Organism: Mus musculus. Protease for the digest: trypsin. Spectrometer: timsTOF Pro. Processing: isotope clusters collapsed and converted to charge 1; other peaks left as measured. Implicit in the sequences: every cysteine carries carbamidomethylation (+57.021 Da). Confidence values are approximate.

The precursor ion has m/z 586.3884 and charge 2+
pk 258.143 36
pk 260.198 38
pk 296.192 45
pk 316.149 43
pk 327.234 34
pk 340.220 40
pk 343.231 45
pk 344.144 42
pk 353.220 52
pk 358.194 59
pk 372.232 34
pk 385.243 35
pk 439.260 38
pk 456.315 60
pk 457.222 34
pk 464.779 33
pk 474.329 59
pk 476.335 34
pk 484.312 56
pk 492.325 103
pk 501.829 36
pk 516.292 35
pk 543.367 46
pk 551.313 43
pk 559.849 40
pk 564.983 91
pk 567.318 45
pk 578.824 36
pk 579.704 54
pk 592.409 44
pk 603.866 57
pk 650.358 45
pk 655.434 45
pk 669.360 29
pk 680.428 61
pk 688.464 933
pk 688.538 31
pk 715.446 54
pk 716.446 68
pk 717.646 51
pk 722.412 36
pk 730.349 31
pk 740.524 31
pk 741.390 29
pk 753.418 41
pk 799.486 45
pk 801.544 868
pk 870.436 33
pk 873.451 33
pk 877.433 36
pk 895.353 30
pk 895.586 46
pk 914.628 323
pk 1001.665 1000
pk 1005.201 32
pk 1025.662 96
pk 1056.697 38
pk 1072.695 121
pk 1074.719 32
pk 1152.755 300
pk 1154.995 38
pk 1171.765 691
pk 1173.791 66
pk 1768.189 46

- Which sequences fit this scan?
  VASLLK(+86.04)TLLK
Confidence: probable, 90%

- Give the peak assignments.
  1001.665,y8+
688.464,y5+
801.544,y6+
1171.765,precursor+
914.628,y7+
1072.695,y9+
492.325,y8-H2O++
1025.662,b9+
680.428,b6-H2O+
456.315,y4-H2O+
474.329,y4+
484.312,b5+
353.220,b4-H2O+
799.486,b7+
260.198,y2+
258.143,b3+
385.243,internal ASLL

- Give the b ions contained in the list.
  b3, b5, b7 and b9.

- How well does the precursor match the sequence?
  Computed m/z 586.3867, giving +3.0 ppm error.

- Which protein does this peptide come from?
  GDP-fucose protein O-fucosyltransferase 2 (Pofut2, Q8VHI3), residues 66 to 75.

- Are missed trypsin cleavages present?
  Zero.